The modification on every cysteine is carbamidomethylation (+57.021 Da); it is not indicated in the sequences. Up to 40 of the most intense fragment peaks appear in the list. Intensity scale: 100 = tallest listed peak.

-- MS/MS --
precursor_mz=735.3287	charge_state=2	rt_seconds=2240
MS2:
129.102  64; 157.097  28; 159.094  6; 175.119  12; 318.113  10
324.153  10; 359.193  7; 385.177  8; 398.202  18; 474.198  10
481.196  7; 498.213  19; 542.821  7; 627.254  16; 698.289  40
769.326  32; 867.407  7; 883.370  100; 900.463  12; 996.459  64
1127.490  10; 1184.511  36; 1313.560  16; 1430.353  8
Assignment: GVEGMINAAEYCR
Confidence: very high
Mods: only the fixed ones; Precursor mass error: -0.7 ppm; Explained intensity: 84%; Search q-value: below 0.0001; Source protein: CTP synthase (ctps-1, A0A8S4QD99); Location: 404-416; Organism: Caenorhabditis elegans; Neutral mass: 1468.643 Da; Order taken from the database: G1-V2, Y11-C12
Assignments:
883.370 → y7
129.102 → a2
996.459 → y8
698.289 → y5
1184.511 → y10
769.326 → y6
157.097 → b2
498.213 → y3
627.254 → y4
1313.560 → y11
175.119 → y1
318.113 → internal EGM
474.198 → b5
1127.490 → y9

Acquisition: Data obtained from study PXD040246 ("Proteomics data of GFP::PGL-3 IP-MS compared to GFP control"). The sample is from Caenorhabditis elegans. Recorded for this sample: material: embryos; treatment: heat stress (26 °C); extract: GFP-Trap immunoprecipitation. The protease here was trypsin. Which instrument and fragmentation? Orbitrap Exploris 480 and HCD.